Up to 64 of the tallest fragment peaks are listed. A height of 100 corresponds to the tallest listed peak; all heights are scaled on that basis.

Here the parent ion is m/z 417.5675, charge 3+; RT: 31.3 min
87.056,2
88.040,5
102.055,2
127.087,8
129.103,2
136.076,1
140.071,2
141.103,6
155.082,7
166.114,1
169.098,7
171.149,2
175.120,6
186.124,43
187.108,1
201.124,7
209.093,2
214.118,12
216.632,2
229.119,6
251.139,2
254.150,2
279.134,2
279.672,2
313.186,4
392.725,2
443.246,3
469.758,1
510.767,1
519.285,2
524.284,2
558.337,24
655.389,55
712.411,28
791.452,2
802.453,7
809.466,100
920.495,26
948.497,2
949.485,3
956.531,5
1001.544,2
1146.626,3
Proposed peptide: NVVEPGPPSAKR - firm, 99%
Chemical formula: C54H91N17O17
Monoisotopic mass: 1249.6779 Da
Explained intensity: 83%
Cleavages seen: 7 of 11
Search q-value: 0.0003
Neutral mass: 1249.681 Da
Order not fixed by the main ion series: N1-V2, P8-K11
Explained peaks:
175.120  y1
558.337  y5
279.672  y5(2+)
655.389  y6
712.411  y7
809.466  y8
469.758  y9(2+)
519.285  y10(2+)
214.118  b2
313.186  b3
791.452  y8-H2O
920.495  y9-H2O
87.056  a1
186.124  a2
127.087  internal PG-CO
155.082  internal PG
201.124  internal VE-CO
229.119  internal VE
102.055  immonium E

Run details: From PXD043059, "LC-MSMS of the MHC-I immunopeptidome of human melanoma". The sample derives from Homo sapiens. Sample details: extract: MHC class I immunoprecipitated peptides. Prep note: protease digestion skipped. Instrument: orbitrap.